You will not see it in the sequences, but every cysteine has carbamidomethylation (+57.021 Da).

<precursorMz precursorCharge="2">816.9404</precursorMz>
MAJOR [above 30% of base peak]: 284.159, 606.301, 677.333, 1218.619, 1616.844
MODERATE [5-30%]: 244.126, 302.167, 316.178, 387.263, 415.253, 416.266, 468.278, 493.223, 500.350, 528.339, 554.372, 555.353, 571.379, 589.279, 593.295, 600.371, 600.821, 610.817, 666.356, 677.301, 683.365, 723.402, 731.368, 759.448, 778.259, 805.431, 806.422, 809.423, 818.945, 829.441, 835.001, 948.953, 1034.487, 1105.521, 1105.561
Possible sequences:
1. STLILANDKAPNGYR: 0.99
Modified residues: none
Chemical formula: C71H117N21O23
Monoisotopic mass: 1631.8631 Da
Mass error: +1.9 ppm
Matched intensity: 53%
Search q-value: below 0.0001
Taxon: Caulobacter vibrioides
Precursor neutral mass: 1631.866 Da
Identified fragments: 606.301 y5, 1218.619 y11, 284.159 b3-H2O, 677.333 y6, 1034.487 y9, 528.339 b5, 415.253 b4, 1105.521 y10, 302.167 b3, 805.431 y7, 666.356 y12²⁺, 589.279 y5-NH3, 244.126 internal-DK

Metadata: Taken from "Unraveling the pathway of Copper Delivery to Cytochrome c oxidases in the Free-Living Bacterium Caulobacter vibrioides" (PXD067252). The analysed material came from Caulobacter vibrioides NA1000. Sample details: strain: NA1000; material: whole cells. For digestion, trypsin was used. Spectra were acquired on timsTOF Pro.